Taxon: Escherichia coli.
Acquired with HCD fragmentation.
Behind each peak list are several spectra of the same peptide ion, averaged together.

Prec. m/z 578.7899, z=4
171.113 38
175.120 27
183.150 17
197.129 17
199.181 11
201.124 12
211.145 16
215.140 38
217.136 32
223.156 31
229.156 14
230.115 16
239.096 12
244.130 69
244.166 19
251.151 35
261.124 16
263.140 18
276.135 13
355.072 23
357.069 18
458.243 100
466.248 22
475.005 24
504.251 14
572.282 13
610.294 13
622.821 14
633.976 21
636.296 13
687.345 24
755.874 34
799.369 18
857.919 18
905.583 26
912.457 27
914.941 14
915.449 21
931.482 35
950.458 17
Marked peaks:
y1 +R: 175.12
y7^2+: 458.24
y10^2+ +LTD: 622.82
y11^2+ +E: 687.35
y12^2+ +H: 755.87
y12^3+: 504.25
y14^2+ +GF: 857.92
y14^3+: 572.28
y15^2+ +N: 914.94
y15^3+: 610.29
y16^2+ +A: 950.46
y16^3+: 633.98
b2 +GI: 171.11
internal LT-H2O: 197.13
internal LT: 215.14
y15^2+ 13C: 915.45
Putative IDs:
  GIELANGFHELTDAREQQQR, 90%
Formula: C97H154N32O34
Matched intensity: 44%
From protein: Elongation factor P--(R)-beta-lysine ligase (epmA, P0A8N7)
Location: 242-261
Order not fixed by the main ion series: G1-I2, E3-L4, G7-F8, L11-D13, A14-Q19